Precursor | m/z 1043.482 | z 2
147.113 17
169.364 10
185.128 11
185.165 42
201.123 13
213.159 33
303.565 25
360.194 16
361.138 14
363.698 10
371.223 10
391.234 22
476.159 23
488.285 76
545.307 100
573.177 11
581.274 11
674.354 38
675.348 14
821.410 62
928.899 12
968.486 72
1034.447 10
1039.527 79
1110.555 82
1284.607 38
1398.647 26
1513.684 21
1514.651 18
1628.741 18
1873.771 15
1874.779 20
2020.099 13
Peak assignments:
* 147.113 = y1 +K
* 391.234 = y3 +PF
* 488.285 = y4 +P
* 545.307 = y5 +G
* 674.354 = y6 +E
* 821.410 = y7 +F
* 968.486 = y8 +F
* 1039.527 = y9 +A
* 1110.555 = y10 +A
* 1284.607 = y11 +C[Propionamide]
* 1398.647 = y12 +N
* 1513.684 = y13 +D
* 1873.771 = y17
* 213.159 = b2 +LV
* 371.223 = b4 +TG
* 928.899 = y17-NH3 2+
* 185.165 = a2
* 201.123 = int. VT
* 361.138 = int. TGSD
* 1874.779 = y17 isotope
Interpretation: LVTGSDDNC[Propionamide]AAFFEGPPFK (prob. 99%)
Chemical formula: C94H136N22O30S | Monoisotopic mass: 2084.9513 Da | Bonds covered: 14 of 18 | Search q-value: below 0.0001 | Source protein: WD repeat-containing protein 1 (WDR1, Q2KJH4) | Residues: 162-180 | Protein's organism: Bos taurus

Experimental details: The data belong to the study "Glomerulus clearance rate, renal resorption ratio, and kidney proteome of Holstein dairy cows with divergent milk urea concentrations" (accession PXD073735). Sampled organism(s): Bos taurus. The proteins underwent trypsin digestion. Data acquired on Q Exactive HF.